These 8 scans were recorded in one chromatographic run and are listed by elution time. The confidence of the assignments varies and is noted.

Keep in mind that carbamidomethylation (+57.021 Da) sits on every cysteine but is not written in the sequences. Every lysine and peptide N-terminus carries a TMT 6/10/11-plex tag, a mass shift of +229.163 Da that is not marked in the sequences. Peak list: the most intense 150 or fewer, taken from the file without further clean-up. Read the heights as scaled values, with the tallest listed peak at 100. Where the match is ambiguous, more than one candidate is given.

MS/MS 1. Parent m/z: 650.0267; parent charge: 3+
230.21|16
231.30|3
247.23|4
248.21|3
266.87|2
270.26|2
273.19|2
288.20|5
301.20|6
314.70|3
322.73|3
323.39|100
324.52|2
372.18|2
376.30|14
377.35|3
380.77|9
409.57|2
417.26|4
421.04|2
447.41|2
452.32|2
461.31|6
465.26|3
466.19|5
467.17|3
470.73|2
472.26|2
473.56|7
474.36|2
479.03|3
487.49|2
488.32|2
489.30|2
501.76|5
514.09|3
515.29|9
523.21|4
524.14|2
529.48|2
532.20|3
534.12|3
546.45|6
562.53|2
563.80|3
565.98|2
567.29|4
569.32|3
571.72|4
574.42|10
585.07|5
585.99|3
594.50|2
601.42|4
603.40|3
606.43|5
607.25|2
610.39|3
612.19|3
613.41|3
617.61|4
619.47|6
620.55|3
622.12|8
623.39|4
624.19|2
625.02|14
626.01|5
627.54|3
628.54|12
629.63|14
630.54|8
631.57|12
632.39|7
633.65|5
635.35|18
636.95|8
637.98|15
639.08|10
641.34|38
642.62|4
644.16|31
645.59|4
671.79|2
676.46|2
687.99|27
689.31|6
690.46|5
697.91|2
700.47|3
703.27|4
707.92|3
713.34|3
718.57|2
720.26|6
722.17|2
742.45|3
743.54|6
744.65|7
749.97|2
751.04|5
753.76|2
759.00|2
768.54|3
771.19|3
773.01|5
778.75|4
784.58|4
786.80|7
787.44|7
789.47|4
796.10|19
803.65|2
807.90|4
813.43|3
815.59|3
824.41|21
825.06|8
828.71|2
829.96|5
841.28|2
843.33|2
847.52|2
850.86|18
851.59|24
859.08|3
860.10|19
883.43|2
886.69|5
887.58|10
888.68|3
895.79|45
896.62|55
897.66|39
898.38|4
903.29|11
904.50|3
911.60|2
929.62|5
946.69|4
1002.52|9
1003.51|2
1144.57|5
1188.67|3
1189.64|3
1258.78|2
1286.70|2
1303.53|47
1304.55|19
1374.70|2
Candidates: {"ACIGGTNVGEDIRK": "99%"}
Matched peaks: a1 at 273.19, b1 at 301.20, y3^2 at 323.39, y1 at 376.30, y1+i at 377.35, y4^2 at 380.77, b2 at 461.31, y2-NH3 at 515.29, b3 at 574.42, y9-H2O^2 at 622.12, y3-NH3 at 628.54, prec-H2O^3 at 644.16, y11^2 at 687.99, b6 at 789.47, y13^2 at 824.41, b7 at 903.29, b8 at 1002.52, b8+i at 1003.51, b10 at 1188.67, b10+i at 1189.64, b11 at 1303.53, b11+i at 1304.55, y11 at 1374.70

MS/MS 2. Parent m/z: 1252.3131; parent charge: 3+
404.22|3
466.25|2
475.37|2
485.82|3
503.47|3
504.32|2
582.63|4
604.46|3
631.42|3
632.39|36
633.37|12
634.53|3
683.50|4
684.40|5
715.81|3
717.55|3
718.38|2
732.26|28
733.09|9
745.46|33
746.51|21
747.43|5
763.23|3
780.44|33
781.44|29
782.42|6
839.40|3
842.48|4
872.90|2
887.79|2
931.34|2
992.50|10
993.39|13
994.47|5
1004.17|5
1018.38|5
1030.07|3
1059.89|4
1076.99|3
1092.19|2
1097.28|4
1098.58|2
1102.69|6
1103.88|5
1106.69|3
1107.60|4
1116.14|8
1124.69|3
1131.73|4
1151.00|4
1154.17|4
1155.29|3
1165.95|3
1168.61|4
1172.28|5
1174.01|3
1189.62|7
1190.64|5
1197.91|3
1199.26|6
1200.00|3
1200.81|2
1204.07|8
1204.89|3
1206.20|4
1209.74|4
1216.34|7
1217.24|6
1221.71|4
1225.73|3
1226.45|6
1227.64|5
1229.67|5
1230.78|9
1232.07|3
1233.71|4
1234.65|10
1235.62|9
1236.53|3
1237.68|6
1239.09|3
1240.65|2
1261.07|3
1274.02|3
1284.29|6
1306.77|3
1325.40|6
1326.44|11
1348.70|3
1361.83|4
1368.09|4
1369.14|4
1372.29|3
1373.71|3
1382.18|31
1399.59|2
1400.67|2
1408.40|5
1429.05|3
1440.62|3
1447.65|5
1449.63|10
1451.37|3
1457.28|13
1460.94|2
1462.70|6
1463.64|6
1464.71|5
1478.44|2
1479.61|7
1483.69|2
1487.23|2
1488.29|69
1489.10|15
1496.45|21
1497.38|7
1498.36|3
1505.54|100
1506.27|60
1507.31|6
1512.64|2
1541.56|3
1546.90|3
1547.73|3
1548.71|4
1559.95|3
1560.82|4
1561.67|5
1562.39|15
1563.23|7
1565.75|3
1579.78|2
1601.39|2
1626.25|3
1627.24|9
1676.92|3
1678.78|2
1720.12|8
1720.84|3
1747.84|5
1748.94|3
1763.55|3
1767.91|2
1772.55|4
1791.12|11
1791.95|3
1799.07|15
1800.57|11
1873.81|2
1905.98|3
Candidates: {"SSVELPPYSGTVLCGTQ[Deamidated]AVDKLPDGQEYQR picked at isotope +1": "45%", "SSVELPPYSGTVLCGTQAVDKLPDGQEYQR picked at isotope +2": "25%", "SSVELPPYSGTVLCGTQAVDKLPDGQEYQ[Deamidated]R picked at isotope +1": "10%", "SSVELPPYSGTVLCGTQAVDKLPDGQ[Deamidated]EYQR picked at isotope +1": "10%"}
The extra dalton could be deamidation or an isotope peak.
Matched peaks under the best match: b2 at 404.22, y3 at 466.25, a3 at 475.37, b3 at 503.47, b4 at 632.39, b4+i at 633.37, y10^2 at 732.26, b5 at 745.46, b5+i at 746.51, y6 at 780.44, b6 at 842.48, y8 at 992.50, b8 at 1102.69, b9 at 1189.62, b9+i at 1190.64, y22^2 at 1326.44, b22^2 at 1382.18, y25-H2O^2 at 1496.45, y25^2 at 1505.54, y12 at 1676.92

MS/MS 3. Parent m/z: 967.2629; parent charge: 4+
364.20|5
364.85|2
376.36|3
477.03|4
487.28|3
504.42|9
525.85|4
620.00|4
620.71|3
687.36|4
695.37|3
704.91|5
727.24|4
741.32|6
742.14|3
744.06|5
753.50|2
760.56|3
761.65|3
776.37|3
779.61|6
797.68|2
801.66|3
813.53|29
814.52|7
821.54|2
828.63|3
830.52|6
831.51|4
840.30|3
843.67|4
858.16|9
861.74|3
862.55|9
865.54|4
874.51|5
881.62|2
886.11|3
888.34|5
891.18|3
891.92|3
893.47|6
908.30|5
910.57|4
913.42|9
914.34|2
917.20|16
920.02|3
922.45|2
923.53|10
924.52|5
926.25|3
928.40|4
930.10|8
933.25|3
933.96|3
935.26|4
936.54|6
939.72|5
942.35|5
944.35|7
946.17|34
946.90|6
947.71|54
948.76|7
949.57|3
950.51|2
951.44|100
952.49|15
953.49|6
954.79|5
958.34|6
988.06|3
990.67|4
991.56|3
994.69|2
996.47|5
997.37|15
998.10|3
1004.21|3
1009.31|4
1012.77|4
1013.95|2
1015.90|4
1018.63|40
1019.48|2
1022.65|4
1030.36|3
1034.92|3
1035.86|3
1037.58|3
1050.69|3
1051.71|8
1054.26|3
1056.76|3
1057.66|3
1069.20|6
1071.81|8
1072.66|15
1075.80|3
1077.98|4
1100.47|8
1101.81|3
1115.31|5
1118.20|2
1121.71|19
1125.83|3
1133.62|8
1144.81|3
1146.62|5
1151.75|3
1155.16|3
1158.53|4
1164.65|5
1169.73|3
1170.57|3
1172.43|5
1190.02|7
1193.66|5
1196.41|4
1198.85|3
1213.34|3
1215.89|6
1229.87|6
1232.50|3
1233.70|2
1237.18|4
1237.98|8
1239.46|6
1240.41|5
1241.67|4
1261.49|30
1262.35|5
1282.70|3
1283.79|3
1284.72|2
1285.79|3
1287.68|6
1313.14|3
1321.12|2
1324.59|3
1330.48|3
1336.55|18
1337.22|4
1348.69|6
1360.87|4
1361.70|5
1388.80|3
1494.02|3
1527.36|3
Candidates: {"AM[Oxidation]EEMN[Deamidated]GKDLEGENIEIVFAKPPDQK": "55%", "AMEEM[Oxidation]N[Deamidated]GKDLEGENIEIVFAKPPDQK": "35%"}
The peaks do not settle the modification site.
Matched peaks under the best match: y1 at 376.36, y2 at 504.42, y5 at 813.53, y5+i at 814.52, b11^2 at 862.55, b21^3 at 1018.63, b24^3 at 1121.71, b16^2 at 1133.62, y8 at 1388.80

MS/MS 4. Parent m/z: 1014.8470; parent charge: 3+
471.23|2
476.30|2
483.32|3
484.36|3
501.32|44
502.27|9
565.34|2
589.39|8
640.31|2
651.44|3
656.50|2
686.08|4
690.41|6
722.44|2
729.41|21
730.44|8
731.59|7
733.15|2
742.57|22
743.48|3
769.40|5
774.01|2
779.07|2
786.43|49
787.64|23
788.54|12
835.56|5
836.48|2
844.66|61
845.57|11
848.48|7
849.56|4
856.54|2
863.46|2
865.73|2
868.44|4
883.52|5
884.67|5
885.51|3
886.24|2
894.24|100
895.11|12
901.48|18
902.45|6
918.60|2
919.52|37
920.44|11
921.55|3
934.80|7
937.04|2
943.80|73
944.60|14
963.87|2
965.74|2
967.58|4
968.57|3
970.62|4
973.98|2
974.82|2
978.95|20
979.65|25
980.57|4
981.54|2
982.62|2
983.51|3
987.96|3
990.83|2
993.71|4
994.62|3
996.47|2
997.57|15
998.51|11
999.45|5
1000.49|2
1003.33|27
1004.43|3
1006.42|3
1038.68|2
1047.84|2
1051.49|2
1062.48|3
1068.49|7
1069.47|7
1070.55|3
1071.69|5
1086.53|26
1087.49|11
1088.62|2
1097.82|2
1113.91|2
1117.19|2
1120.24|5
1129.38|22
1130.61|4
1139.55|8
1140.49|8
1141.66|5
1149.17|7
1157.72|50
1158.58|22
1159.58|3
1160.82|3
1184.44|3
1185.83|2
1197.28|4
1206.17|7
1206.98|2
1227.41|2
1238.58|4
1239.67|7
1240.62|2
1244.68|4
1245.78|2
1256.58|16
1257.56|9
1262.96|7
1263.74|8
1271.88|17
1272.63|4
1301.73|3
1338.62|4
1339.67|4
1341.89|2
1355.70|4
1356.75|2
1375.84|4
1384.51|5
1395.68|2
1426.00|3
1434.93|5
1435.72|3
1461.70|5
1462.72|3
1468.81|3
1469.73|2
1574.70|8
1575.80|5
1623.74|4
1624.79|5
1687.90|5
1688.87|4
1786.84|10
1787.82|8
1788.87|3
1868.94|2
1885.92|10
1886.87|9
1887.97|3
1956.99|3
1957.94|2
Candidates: {"N[Deamidated]MITGTAPLDGCILVVAANDGPMPQTR": "95%"}
Matched peaks: b2 at 476.30, y4-H2O at 483.32, y4 at 501.32, y4+i at 502.27, b3 at 589.39, b4 at 690.41, y6 at 729.41, y7-NH3 at 769.40, y7 at 786.43, b14^2 at 844.66, b6 at 848.48, b6+i at 849.56, b15^2 at 894.24, y8 at 901.48, b7 at 919.52, b7+i at 920.44, b16^2 at 943.80, b17^2 at 978.95, y9-H2O at 997.57, y10-H2O at 1068.49, b19^2 at 1071.69, y10 at 1086.53, y10+i at 1087.49, b20^2 at 1129.38, y11-H2O at 1139.55, b21^2 or y11 at 1157.72, b22^2 at 1206.17, y12-H2O at 1238.58, b10 at 1244.68, b10+i at 1245.78, y12 at 1256.58, y12+i at 1257.56, b23^2 at 1271.88, b11 at 1301.73, y13 at 1355.70, y13+i at 1356.75, b12 at 1461.70, b12+i at 1462.72, y14 at 1468.81, y14+i at 1469.73, b13 at 1574.70, b13+i at 1575.80, b14 at 1687.90, b14+i at 1688.87, b15 at 1786.84, b15+i at 1787.82, b16 at 1885.92, b16+i at 1886.87, b17 at 1956.99, b17+i at 1957.94

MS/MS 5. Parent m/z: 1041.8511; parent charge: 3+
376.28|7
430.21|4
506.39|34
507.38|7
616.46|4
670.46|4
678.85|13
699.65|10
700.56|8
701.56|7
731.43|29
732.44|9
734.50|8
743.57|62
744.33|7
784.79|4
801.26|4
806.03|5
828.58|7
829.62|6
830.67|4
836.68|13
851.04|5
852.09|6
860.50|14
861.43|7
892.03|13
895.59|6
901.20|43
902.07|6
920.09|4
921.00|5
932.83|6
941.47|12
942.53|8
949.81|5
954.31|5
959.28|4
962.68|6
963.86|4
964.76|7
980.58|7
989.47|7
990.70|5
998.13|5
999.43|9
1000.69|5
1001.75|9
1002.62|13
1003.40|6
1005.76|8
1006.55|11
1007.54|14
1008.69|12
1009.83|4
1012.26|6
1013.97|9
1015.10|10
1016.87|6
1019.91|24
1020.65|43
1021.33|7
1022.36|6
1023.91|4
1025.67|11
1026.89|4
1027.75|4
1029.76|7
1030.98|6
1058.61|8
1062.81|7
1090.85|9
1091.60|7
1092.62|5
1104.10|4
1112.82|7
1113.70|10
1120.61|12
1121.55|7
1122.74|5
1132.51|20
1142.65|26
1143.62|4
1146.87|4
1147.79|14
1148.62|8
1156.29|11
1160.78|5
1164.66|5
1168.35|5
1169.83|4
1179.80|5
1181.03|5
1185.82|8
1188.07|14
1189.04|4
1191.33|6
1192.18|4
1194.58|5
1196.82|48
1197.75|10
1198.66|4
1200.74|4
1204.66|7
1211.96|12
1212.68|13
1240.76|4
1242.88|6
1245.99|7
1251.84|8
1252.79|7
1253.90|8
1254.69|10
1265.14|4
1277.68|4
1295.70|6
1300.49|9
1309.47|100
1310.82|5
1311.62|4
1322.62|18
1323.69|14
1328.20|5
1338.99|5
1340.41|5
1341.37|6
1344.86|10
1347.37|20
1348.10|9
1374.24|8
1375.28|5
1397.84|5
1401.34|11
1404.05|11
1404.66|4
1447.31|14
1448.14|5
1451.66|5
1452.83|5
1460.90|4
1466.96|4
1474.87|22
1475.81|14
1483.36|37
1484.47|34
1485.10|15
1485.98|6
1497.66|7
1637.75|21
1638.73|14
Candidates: {"SIWDEFISDEADEKTYNDALFR picked at isotope +1": "99%"}
Matched peaks: y4 at 506.39, y4+i at 507.38, b3 at 616.46, y9^2 at 678.85, b4 at 731.43, b4+i at 732.44, y10^2 at 743.57, y12^2 or y19^3 at 836.68, b5 at 860.50, b5+i at 861.43, y13-H2O^2 at 892.03, y13^2 at 901.20, y8 at 999.43, b6 at 1007.54, b6+i at 1008.69, y16^2 at 1058.61, b7 at 1120.61, b7+i at 1121.55, y17^2 at 1132.51, b16^2 at 1194.58, y18^2 at 1196.82, b17^2 at 1251.84, b18^2 at 1309.47, b9 at 1322.62, b9+i at 1323.69, b19^2 at 1344.86, y20^2 at 1347.37, b20^2 at 1401.34, y21^2 at 1404.05, b10 at 1451.66, b10+i at 1452.83, b21^2 at 1474.87, b12 at 1637.75, b12+i at 1638.73

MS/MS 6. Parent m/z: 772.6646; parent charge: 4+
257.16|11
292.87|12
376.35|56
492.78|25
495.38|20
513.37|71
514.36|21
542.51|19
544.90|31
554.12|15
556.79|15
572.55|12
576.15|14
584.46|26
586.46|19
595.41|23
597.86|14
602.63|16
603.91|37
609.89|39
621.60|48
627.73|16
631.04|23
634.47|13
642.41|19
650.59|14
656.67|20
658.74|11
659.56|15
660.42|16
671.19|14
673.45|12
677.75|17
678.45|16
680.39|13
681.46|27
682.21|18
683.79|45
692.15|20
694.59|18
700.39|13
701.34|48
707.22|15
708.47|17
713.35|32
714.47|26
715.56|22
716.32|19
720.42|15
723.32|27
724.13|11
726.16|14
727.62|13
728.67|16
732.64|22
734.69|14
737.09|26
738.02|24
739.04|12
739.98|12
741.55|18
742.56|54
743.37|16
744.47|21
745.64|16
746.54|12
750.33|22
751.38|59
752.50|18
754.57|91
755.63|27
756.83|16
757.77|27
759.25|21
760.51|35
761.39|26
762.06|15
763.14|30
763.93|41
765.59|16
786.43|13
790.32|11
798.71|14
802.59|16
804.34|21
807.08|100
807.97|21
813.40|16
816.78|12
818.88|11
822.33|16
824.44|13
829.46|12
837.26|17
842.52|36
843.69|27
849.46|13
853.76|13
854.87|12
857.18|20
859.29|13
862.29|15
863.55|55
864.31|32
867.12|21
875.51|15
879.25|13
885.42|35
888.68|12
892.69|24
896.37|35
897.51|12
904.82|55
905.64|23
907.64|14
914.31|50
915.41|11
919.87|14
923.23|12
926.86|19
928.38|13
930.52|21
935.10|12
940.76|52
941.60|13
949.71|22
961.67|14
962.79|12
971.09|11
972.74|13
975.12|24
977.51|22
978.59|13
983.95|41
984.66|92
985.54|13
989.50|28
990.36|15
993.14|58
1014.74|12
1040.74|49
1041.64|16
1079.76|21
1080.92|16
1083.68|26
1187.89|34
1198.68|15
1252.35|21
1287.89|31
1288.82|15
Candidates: {"VREQLEQELEELTASLFEEAHK picked at isotope +1": "99%"}
Matched peaks: y1 at 376.35, y2-H2O or y6^2 at 495.38, y2 at 513.37, y2+i at 514.36, y3 at 584.46, a3 at 586.46, b8^2 at 621.60, y4 at 713.35, b4 or b10^2 at 742.56, y12^2 at 802.59, b11^2 at 807.08, y5 at 842.52, b12^2 at 863.55, y13^2 at 867.12, b21^3 at 904.82, b13^2 at 914.31, b14^2 at 949.71, b6 at 984.66, b6+i at 985.54, y6 at 989.50, y6+i at 990.36, b15^2 at 993.14, b16-H2O^2 at 1040.74, b18^2 at 1187.89, b19^2 at 1252.35, b20^2 at 1287.89

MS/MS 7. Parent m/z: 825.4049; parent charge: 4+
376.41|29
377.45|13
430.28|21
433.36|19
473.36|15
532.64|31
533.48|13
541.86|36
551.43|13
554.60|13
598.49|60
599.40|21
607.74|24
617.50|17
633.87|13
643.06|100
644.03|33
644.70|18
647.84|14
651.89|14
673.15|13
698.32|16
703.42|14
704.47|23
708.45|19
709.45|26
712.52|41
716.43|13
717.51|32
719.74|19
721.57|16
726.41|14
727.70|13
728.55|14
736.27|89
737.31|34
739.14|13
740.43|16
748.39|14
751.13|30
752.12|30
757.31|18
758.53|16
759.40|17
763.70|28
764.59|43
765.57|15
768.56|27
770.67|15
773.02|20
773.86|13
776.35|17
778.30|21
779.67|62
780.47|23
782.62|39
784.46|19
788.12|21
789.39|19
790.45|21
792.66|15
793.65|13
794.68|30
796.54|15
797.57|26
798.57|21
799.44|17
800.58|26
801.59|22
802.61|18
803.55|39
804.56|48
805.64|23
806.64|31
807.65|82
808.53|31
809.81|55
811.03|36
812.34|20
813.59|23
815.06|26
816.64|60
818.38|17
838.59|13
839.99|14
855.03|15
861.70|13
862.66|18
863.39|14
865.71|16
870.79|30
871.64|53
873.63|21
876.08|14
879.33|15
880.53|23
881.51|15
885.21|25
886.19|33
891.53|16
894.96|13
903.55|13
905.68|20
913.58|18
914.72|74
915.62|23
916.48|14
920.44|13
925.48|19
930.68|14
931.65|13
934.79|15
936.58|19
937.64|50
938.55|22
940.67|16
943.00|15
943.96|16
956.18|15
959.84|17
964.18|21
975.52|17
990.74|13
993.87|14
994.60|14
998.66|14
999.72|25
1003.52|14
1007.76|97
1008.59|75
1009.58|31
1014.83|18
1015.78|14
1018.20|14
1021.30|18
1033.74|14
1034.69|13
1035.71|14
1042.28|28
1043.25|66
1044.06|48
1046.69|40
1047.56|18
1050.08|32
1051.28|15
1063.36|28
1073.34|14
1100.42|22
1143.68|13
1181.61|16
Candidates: {"AEPPQCTSLAWSADGQTLFAGYTDNLVR picked at isotope +1": "70%", "AEPPQCTSLAWSADGQ[Deamidated]TLFAGYTDNLVR": "5%", "AEPPQ[Deamidated]CTSLAWSADGQTLFAGYTDNLVR": "5%"}
Matched peaks under the best match: b2 at 430.28, y6 at 717.51, y16^2 at 870.79, y7 at 880.53, y7+i at 881.51, y17^2 at 914.72, y8 at 937.64, y8+i at 938.55, y18^2 at 1007.76, y19^2 at 1043.25, b8 at 1100.42

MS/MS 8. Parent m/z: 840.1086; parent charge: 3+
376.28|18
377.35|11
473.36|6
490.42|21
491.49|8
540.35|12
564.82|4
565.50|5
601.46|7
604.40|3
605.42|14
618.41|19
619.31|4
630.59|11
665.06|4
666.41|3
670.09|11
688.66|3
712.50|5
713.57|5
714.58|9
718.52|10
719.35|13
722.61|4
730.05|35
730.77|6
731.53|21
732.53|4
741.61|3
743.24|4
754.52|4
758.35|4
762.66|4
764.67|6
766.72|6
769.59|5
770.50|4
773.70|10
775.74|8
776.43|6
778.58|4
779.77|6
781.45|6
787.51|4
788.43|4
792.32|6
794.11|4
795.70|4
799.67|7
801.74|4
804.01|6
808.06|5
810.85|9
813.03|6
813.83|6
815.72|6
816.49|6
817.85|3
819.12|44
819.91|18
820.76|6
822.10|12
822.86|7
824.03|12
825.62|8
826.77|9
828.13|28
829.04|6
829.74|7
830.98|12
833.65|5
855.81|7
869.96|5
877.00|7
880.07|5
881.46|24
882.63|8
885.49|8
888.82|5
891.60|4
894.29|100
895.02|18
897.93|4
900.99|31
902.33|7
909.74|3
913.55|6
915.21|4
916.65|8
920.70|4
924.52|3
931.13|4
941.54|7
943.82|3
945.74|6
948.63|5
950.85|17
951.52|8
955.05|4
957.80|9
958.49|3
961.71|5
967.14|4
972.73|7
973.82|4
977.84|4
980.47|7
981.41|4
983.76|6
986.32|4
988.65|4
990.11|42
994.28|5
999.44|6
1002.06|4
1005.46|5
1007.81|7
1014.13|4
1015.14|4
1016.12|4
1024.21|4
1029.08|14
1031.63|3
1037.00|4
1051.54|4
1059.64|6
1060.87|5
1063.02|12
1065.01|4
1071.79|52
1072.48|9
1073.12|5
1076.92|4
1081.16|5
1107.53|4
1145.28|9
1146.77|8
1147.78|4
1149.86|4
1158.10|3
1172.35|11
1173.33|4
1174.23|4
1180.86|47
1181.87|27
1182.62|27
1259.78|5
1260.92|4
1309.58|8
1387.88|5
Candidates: {"FYPEDVAEELIQDITQK and a sodium ion in place of a proton (+21.982 Da), position not fixed by the fragments": "90%"}
Matched peaks: y1 at 376.28, b2 at 540.35, y3 at 605.42, y9^2 at 670.09, y4 at 718.52, b5 at 881.46, b5+i at 882.63, b13^2 at 900.99, b14^2 at 957.80, b6 at 980.47, b6+i at 981.41, y15^2 at 990.11, b7 at 1051.54, y16^2 at 1071.79, b16^2 at 1072.48, b9 at 1309.58

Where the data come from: The biological material was derived from Homo sapiens. The digest was prepared with trypsin. How were the spectra acquired? On Orbitrap Fusion Lumos, using CID. MS2 resolution: low (0.5 m/z tolerance).